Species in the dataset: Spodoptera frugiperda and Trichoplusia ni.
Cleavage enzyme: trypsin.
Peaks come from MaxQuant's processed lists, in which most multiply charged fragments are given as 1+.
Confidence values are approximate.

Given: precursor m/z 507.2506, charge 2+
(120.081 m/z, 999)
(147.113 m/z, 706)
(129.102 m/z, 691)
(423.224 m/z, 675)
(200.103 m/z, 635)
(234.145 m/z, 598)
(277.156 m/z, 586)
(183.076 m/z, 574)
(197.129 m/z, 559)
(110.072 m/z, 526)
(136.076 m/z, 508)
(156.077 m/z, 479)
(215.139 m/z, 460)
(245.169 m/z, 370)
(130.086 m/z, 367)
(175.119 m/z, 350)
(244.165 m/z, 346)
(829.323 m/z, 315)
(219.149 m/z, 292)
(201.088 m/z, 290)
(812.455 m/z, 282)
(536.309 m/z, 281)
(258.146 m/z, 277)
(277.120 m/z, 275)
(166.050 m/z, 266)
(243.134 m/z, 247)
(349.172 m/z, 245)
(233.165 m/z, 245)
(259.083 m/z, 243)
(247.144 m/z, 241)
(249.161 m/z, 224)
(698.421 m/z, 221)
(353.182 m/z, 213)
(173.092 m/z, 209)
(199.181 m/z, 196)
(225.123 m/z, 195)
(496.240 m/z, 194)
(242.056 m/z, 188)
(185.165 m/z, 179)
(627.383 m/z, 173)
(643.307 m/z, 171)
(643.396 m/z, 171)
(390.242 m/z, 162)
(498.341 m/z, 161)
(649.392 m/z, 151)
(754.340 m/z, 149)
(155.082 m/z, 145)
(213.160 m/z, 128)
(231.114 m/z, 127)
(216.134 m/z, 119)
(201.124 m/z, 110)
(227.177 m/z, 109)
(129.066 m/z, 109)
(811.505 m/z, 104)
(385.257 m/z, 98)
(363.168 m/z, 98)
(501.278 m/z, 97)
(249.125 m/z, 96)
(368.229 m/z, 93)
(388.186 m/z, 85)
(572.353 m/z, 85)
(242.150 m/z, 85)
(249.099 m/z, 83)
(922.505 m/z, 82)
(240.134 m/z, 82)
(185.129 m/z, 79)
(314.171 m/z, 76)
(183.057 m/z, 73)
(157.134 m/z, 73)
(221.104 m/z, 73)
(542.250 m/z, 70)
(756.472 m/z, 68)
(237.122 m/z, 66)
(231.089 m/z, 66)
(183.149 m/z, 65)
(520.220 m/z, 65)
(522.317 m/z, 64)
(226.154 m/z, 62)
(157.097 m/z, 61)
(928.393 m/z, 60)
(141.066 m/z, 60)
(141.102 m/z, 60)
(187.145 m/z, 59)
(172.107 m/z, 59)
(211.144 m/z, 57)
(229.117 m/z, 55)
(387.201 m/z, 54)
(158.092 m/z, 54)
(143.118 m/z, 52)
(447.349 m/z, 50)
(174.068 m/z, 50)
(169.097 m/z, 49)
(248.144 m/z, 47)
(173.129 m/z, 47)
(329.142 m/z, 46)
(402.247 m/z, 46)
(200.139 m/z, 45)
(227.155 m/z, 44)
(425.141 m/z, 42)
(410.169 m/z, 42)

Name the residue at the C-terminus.
K = lysine.

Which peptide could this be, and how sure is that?
ELQFFDSK (almost certain)

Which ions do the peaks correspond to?
y1 = 147.113, y2 = 234.145, y3 = 349.172, y4 = 496.240, y5 = 643.307, b2 = 243.134, y1-H2O = 129.102, y1-NH3 = 130.086, y2-H2O = 216.134, y6-NH3 = 754.340, b2-H2O = 225.123, b3-H2O = 353.182, a2 = 215.139, internal FFD = 410.169, Imm-F = 120.081

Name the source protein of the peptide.
3-hydroxyisobutyryl-CoA hydrolase, mitochondrial (SFRICE_007514, A0A2H1V310, Spodoptera frugiperda), residues 359 to 366; number of other genes with the same peptide: 2.

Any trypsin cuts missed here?
No site was missed.

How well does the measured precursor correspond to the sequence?
Theory gives m/z 507.2506; the error is then +0.1 ppm.